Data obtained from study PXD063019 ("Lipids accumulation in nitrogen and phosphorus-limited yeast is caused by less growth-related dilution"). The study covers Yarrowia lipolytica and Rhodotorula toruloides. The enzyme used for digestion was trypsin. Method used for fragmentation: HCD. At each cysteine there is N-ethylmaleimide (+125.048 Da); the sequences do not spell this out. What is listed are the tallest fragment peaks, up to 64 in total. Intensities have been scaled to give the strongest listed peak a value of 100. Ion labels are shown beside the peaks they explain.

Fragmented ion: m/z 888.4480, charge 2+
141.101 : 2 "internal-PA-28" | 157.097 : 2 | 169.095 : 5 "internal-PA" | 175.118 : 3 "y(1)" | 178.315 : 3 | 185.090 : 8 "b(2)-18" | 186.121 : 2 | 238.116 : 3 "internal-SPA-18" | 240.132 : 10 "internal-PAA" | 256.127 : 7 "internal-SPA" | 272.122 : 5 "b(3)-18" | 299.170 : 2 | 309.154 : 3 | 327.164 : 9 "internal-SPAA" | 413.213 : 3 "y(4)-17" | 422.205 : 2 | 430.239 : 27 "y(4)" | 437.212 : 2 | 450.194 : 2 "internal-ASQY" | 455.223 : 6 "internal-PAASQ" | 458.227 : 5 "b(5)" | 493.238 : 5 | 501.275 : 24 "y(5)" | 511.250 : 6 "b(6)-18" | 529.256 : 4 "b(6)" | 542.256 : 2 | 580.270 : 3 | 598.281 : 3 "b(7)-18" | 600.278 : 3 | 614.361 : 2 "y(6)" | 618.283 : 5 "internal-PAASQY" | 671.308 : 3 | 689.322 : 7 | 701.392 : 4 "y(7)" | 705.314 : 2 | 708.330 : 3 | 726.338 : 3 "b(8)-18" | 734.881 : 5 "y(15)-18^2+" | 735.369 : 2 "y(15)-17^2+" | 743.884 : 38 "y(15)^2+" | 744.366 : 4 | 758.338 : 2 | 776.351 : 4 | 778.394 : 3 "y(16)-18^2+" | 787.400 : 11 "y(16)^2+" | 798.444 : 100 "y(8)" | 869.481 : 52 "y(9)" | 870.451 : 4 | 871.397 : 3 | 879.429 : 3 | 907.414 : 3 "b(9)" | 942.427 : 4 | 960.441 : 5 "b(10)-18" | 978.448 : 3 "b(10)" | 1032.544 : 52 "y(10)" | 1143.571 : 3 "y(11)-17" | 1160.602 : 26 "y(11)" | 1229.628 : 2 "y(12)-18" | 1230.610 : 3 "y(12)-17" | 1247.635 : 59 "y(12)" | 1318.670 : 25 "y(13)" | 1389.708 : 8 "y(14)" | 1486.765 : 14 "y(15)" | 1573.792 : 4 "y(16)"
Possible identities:
#1 TTSPAASQYAPSIAPSAR - very high
PTMs: none | Chemical formula: C76H122N22O27 | Calculated monoisotopic mass: 1774.8850 Da | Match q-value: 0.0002 | Protein's organism: Rhodotorula toruloides | Neutral mass: 1774.881 Da | Order not fixed by the main ion series: P15-A17